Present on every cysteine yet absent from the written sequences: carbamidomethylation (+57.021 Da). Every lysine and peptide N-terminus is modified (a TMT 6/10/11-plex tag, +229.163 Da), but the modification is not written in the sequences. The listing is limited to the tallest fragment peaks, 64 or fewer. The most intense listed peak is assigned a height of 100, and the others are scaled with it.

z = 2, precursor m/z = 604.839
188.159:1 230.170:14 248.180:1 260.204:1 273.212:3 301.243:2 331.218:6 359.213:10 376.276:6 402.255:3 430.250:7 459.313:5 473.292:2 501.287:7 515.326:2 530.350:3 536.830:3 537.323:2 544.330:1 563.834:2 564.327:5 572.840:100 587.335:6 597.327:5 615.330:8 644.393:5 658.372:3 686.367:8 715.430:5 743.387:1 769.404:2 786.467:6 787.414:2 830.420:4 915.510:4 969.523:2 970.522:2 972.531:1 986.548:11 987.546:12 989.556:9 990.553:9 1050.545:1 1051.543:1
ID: EAANAM(ox)K, firm
PTMs: oxidation on M6
Molecular formula: C45[13C]8H91N11[15N]2O16S
Calculated mass: 1207.6637 Da
Share of listed intensity explained: 70%
Bond coverage: 6 of 6
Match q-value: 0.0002
Protein match: Long-chain-fatty-acid--CoA ligase 4 (Acsl4, O35547)
Location: 655-661
Measured neutral mass: 1207.663 Da
Residues whose order the peaks leave open: none
Peak identities: 376.276 (y1), 359.213 (b1), 430.250 (b2), 501.287 (b3), 615.330 (b4), 686.367 (b5), 459.313 (y2-CH4SO), 530.350 (y3-CH4SO), 644.393 (y4-CH4SO), 715.430 (y5-CH4SO), 786.467 (y6-CH4SO), 769.404 (b6-CH4SO), 331.218 (a1), 402.255 (a2), 473.292 (a3), 587.335 (a4), 658.372 (a5), 572.840 (p-CH4SO²⁺), 230.170 (intact tag)

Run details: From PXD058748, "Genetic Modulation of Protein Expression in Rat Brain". Origin (species): Rattus norvegicus. Enzymatic digestion was performed using trypsin. Spectra from Orbitrap Fusion, fragmentation method HCD.